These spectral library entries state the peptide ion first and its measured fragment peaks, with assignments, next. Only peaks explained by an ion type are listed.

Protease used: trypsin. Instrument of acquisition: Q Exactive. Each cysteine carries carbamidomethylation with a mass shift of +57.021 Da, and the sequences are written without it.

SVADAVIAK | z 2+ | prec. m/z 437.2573
129.103 14 y(1)-H2O
130.087 4 y(1)-NH3
143.118 3 int. VA-CO
147.113 11 y(1)
159.078 2 int. AD-CO
159.113 100 a(2)
171.113 2 int. VA
185.129 2 int. IA
185.166 3 int. VI-CO
187.072 8 int. AD
187.108 15 b(2)
200.140 2 y(2)-H2O
201.125 1 y(2)-NH3
213.160 2 int. VI
218.151 13 y(2)
240.136 1 b(3)-H2O
258.109 27 int. ADA
258.145 4 b(3)
284.197 2 int. AVI
286.141 7 int. VAD
331.235 12 y(3)
357.178 19 int. VADA
399.227 2 int. DAVI
430.305 2 y(4)
501.342 5 y(5)
616.367 4 y(6)
687.405 12 y(7)
Certainty: 99%

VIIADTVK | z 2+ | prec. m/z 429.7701
129.103 42 y(1)-H2O
130.087 21 y(1)-NH3
147.113 35 y(1)
157.134 11 int. IA-CO
173.129 9 int. TV-CO
183.113 2 int. TV-H2O
185.130 11 int. IA
185.165 100 a(2)
189.088 2 int. DT-CO
199.072 4 int. DT-H2O
201.124 7 int. TV
213.160 20 b(2)
217.083 10 int. DT
228.172 2 y(2)-H2O
246.182 16 y(2)
270.109 13 int. ADT-H2O
288.120 16 int. ADT
300.157 17 int. IAD
347.230 21 y(3)
387.188 6 int. ADTV
401.205 17 int. IADT
462.257 13 y(4)
533.295 32 y(5)
628.363 6 y(6)-H2O
646.380 59 y(6)
Certainty: 99%

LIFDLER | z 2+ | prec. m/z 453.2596
102.056 3 imm E
112.087 5 imm R-NH3
120.081 26 imm F
157.108 1 y(1)-H2O
158.092 6 y(1)-NH3
175.119 51 y(1)
199.181 75 a(2)
201.122 6 int. DL-CO
215.139 3 int. LE-CO
227.176 8 b(2)
229.118 1 int. DL
235.107 2 int. FD-CO
243.133 4 int. LE
263.102 10 int. FD
286.152 3 y(2)-H2O
287.136 8 y(2)-NH3
304.161 8 y(2)
376.187 3 int. IFD
400.218 5 y(3)-NH3
417.246 66 y(3)
532.272 22 y(4)
662.316 7 y(5)-NH3
679.342 100 y(5)
792.420 12 y(6)
Certainty: 99%